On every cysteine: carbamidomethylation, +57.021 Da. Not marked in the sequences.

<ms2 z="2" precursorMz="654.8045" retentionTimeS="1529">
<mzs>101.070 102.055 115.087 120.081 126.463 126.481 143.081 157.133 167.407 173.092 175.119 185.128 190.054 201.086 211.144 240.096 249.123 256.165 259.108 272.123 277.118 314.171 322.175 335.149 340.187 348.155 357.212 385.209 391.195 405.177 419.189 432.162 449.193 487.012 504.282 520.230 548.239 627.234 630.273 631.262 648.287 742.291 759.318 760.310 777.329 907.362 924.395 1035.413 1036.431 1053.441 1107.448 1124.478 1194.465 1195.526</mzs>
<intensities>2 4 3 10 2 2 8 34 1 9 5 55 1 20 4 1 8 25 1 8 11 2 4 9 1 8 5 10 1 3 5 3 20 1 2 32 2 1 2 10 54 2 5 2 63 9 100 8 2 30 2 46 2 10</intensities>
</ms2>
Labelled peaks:
ion	m/z
y1 +R	175.12
y2 +C	335.15
y3 +N	449.19
y4 +A	520.23
y5 +Q	648.29
y6 +E	777.33
y7 +F	924.40
y8 +E	1053.44
y9 +A	1124.48
y10 +A	1195.53
b2 +LA	185.13
b3 +A	256.17
b4 +E	385.21
y3-NH3	432.16
y5-NH3	631.26
y6-H2O	759.32
y6-NH3	760.31
y7-NH3	907.36
y9-NH3	1107.45
a2	157.13
a4	357.21
int AA-CO	115.09
int AA	143.08
int AE-CO	173.09
int AE	201.09
int EF-CO	249.12
int EF-H2O	259.11
int AAE	272.12
int EF	277.12
int AEF	348.16
int FEQ	405.18
int AAEF	419.19
imm Q	101.07
imm E	102.06
imm F	120.08
Peptide call: LAAEFEQANCR [almost certain, 99%]
Modifications: only the fixed ones; Share of listed intensity explained: 94%; Backbone bonds with an ion: 10 of 10; Protein match: Replication protein A subunit (SMACR_03113, A0A8S9A2D6); Residues: 550-560; Measured neutral mass: 1307.594 Da

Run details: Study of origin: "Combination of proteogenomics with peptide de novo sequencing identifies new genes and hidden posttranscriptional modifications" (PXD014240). Sample origin: Sordaria macrospora. Sample conditions: strain: R19027 (wild type); genotype: wild type; genome: PRJNA391581; material: mycelium; time: 7 days; medium: BMM liquid medium; method: trypsin digestion, pH 8. Protein cleavage by trypsin.